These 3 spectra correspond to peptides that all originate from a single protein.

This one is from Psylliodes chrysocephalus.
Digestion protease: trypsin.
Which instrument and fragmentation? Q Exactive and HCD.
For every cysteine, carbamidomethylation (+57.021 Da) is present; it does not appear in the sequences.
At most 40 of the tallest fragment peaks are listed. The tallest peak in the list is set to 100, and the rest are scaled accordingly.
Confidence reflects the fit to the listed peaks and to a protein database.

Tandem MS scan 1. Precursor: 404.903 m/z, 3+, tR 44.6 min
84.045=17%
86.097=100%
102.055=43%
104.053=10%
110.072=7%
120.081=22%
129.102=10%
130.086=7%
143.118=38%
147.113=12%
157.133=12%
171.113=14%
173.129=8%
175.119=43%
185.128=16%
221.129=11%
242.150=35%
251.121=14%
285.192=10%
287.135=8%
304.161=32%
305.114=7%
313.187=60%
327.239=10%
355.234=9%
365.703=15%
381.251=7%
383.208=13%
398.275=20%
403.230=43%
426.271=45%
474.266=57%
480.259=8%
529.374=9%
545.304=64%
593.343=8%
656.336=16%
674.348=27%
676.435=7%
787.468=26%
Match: LGAIAIEAAVER
Est. probability: 99%
Alternatives: none
Annotation:
| m/z | ion |
|---|---|
| 175.119 | y1 |
| 304.161 | y2 |
| 403.230 | y3 |
| 474.266 | y4 |
| 545.304 | y5 |
| 674.348 | y6 |
| 171.113 | b2 |
| 242.150 | b3 |
| 355.234 | b4 |
| 426.271 | b5 |
| 287.135 | y2-17 |
| 656.336 | y6-18 |
| 143.118 | a2 |
| 327.239 | a4 |
| 398.275 | a5 |
| 157.133 | AI-28 internal |
| 185.128 | AI internal |
| 313.187 | GAIA internal |
| 84.045 | immonium E-18 |
| 86.097 | immonium L/I |
| 102.055 | immonium E |

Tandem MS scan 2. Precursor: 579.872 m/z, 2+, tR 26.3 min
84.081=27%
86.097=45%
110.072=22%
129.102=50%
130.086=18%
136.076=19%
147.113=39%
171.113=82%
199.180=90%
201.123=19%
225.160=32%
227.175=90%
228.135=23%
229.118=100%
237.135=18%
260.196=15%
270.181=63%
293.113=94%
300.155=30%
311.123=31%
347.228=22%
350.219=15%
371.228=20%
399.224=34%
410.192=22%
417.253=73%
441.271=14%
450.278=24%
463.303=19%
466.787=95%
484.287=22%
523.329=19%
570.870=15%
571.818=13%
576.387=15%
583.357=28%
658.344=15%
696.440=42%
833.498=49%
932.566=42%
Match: LIVHLVHSLK
Est. probability: 99%
Alternatives: none
Annotation:
| m/z | ion |
|---|---|
| 147.113 | y1 |
| 260.196 | y2 |
| 347.228 | y3 |
| 484.287 | y4 |
| 583.357 | y5 |
| 696.440 | y6 |
| 833.498 | y7 |
| 417.253 | y7^2+ |
| 932.566 | y8 |
| 466.787 | y8^2+ |
| 523.329 | y9^2+ |
| 227.175 | b2 |
| 463.303 | b4 |
| 576.387 | b5 |
| 450.278 | b8^2+ |
| 129.102 | y1-18 |
| 130.086 | y1-17 |
| 441.271 | b8-18^2+ |
| 199.180 | a2 |
| 570.870 | precursor-18^2+ |
| 201.123 | SL internal |
| 237.135 | VH internal |
| 350.219 | IVH internal |
| 84.081 | immonium K-17 |
| 86.097 | immonium L/I |
| 110.072 | immonium H |

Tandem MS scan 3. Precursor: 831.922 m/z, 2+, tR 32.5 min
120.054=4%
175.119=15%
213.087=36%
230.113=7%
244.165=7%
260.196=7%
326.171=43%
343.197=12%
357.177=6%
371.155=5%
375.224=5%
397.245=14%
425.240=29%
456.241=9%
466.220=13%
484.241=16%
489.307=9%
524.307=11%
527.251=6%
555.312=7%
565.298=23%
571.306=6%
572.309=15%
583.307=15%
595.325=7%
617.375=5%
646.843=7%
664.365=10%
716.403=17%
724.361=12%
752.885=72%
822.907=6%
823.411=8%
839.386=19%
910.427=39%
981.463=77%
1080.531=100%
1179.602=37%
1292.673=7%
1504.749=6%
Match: GTPDLVVAADEEYKR
Est. probability: 99%
Alternatives: none
Annotation:
| m/z | ion |
|---|---|
| 175.119 | y1 |
| 595.325 | y4 |
| 724.361 | y5 |
| 839.386 | y6 |
| 910.427 | y7 |
| 981.463 | y8 |
| 1080.531 | y9 |
| 1179.602 | y10 |
| 1292.673 | y11 |
| 646.843 | y11^2+ |
| 1504.749 | y13 |
| 752.885 | y13^2+ |
| 371.155 | b4 |
| 484.241 | b5 |
| 583.307 | b6 |
| 565.298 | b6-18 |
| 664.365 | b7-18 |
| 456.241 | a5 |
| 555.312 | a6 |
| 822.907 | precursor-18^2+ |
| 823.411 | precursor-17^2+ |
| 213.087 | PD internal |
| 326.171 | PDL internal |
| 357.177 | VAAD internal |
| 425.240 | PDLV internal |
| 524.307 | PDLVV internal |

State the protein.
acetyl-CoA C-acetyltransferase (PSYICH_LOCUS9328, A0A9P0CYT3).

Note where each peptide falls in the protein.
LGAIAIEAAVER (49-60), GTPDLVVAADEEYKR (227-241), LIVHLVHSLK (377-386).

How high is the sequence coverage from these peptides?
Sequence coverage is 9% (37 of 410 residues).